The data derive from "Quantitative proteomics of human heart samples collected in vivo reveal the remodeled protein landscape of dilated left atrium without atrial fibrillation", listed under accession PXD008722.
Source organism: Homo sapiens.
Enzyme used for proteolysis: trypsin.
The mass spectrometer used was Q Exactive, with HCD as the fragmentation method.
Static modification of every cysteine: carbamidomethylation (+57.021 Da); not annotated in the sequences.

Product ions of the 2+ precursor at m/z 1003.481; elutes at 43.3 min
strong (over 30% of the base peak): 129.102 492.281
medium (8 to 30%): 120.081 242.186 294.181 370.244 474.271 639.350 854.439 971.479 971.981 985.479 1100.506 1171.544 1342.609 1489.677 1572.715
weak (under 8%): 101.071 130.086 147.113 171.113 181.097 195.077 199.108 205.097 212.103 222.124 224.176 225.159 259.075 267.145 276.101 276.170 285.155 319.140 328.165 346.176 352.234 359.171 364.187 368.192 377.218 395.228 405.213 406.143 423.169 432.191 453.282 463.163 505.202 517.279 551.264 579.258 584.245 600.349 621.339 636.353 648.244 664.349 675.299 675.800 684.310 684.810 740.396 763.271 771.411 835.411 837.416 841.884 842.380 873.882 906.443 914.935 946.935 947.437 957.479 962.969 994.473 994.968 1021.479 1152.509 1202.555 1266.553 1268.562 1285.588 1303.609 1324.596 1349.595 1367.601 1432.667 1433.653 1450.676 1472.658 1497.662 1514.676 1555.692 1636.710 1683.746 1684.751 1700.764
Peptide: LKQM[Oxidation]FGNADMNTFPTFK
How sure: 0.99
Mods: oxidation on M4
Calculated monoisotopic mass: 2004.9438 Da
Explained intensity: 87%
Organism: Homo sapiens
Observed mass: 2004.947 Da
Stretches of unproven order: none
Matched peaks: 101.07 imm Q, 120.08 imm F, 129.10 y1-H2O, 130.09 y1-NH3, 147.11 y1, 171.11 internal-PT-CO, 181.10 internal-PT-H2O, 199.11 internal-PT, 205.10 internal-FG, 224.18 b2-H2O, 225.16 b2-NH3, 242.19 b2, 276.10 internal-QM[Oxidation], 276.17 y2-H2O, 294.18 y2, 319.14 internal-FGN, 328.17 internal-TFP-H2O, 346.18 internal-TFP, 352.23 b3-H2O, 370.24 b3, 377.22 y3-H2O, 395.23 y3, 423.17 internal-QM[Oxidation]F, 453.28 b4-CH4SO, 474.27 y4-H2O, 492.28 y4, 517.28 b4, 551.26 internal-KQM[Oxidation]F, 600.35 b5-CH4SO, 621.34 y5-H2O, 636.35 a5, 639.35 y5, 664.35 b5, 675.30 b12-H2O^2, 675.80 b12-NH3^2, 684.31 b12^2, 684.81 b12^2 isotope, 740.40 y6, 771.41 b7-CH4SO, 835.41 b7, 837.42 y7-NH3, 854.44 y7, 873.88 y15-H2O^2, 906.44 b8, 914.94 y16-CH4SO^2, 946.94 y16^2, 947.44 y16^2 isotope, 957.48 b9-CH4SO, 971.48 precursor-CH4SO^2, 971.98 precursor-CH4SO^2 isotope, 985.48 y8, 994.47 precursor-H2O^2, 994.97 precursor-NH3^2, 1021.48 b9, 1100.51 y9, 1152.51 b10, 1171.54 y10, 1202.56 b11-CH4SO, 1266.55 b11, 1268.56 y11-NH3, 1285.59 y11, 1303.61 b12-CH4SO, 1324.60 y12-H2O, 1342.61 y12, 1349.60 b12-H2O, 1367.60 b12, 1450.68 b13-CH4SO, 1472.66 y13-NH3, 1489.68 y13, 1514.68 b13, 1572.72 y14-CH4SO, 1636.71 y14, 1700.76 y15-CH4SO